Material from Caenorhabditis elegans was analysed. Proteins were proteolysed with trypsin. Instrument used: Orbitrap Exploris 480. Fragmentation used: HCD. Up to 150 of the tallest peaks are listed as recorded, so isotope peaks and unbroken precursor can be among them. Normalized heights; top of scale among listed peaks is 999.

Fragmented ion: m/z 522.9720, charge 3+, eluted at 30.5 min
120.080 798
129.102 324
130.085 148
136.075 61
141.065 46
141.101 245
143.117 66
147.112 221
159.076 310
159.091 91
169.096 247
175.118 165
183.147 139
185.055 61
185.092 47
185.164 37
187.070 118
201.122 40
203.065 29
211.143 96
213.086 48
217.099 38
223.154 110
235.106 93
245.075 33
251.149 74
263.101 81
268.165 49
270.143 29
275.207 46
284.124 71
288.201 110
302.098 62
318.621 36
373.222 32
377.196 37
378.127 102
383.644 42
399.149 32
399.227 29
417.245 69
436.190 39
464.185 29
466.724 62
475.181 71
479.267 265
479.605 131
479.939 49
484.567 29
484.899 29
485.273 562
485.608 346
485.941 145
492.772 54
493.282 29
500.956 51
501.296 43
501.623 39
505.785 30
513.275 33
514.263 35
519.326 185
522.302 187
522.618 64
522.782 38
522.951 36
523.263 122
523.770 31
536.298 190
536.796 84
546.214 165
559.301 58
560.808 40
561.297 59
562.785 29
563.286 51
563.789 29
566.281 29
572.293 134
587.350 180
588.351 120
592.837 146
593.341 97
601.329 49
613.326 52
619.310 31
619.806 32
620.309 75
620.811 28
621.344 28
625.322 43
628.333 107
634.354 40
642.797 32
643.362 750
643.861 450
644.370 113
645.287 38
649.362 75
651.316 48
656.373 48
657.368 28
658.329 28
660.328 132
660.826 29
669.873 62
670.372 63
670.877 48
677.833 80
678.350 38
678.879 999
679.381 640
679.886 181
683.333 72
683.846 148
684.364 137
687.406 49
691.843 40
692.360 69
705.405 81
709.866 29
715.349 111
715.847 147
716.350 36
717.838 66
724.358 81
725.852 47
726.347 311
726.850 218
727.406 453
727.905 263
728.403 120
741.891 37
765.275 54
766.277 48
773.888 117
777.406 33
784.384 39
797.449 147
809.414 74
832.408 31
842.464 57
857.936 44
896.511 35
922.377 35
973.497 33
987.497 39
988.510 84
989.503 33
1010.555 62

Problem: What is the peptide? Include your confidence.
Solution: LPATISQVRPVTER (confidence 99%)

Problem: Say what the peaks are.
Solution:
175.12 y1 +R
601.33 y5
536.30 y9^2
592.84 y10^2 +I
643.36 y11^2 +T
678.88 y12^2 +A
727.41 y13^2 +P
485.27 y13^3
211.14 b2 +LP
634.35 y11-H2O^2
669.87 y12-H2O^2
670.37 y12-NH3^2
183.15 a2
270.14 int PAT
485.61 y13^3+i
485.94 y13^3+2i
536.80 y9^2+i
593.34 y10^2+i
643.86 y11^2+i
670.88 y12-NH3^2+i
679.38 y12^2+i
679.89 y12^2+2i
727.91 y13^2+i
728.40 y13^2+2i